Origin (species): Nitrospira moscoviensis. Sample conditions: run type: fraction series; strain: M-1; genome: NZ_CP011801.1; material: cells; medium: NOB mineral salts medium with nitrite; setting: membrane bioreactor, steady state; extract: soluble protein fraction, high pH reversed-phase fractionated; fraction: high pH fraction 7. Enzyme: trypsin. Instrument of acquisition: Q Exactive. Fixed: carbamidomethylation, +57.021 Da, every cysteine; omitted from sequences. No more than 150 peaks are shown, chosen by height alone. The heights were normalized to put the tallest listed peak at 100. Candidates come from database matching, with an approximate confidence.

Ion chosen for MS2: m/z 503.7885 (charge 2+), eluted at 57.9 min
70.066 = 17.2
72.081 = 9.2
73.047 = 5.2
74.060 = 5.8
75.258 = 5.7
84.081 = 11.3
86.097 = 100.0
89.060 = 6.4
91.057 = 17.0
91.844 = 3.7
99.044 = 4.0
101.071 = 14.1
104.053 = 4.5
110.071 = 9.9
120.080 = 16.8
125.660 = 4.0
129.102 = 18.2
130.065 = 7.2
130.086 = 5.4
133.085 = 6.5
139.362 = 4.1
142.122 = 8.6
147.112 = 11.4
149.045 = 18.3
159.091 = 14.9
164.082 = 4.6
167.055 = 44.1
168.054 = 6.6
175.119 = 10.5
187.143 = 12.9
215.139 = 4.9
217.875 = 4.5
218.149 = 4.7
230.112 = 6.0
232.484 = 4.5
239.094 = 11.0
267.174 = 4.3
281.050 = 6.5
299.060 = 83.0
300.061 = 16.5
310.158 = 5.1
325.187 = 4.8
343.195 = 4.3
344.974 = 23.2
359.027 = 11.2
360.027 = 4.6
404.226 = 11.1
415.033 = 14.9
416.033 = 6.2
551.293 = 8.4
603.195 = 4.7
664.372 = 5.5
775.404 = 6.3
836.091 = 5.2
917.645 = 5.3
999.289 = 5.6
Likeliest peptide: ITQLFWAK
Confidence: secure
Mods: none
Formula: C50H75N11O11
Precursor error: -2.3 ppm
Explained intensity: 38%
Cleavages seen: 6 of 7
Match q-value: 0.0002
Residues the ladder does not order: I1-T2
Annotated peaks:
mz,ion
74.060,T immonium
84.081,K-NH3 immonium
86.097,L/I immonium
101.071,Q immonium
120.080,F immonium
129.102,y1-H2O
130.086,y1-NH3
147.112,y1
159.091,W immonium
187.143,a2
215.139,b2
218.149,y2
325.187,b3-H2O
343.195,b3
404.226,y3
551.293,y4
664.372,y5
775.404,y6-NH3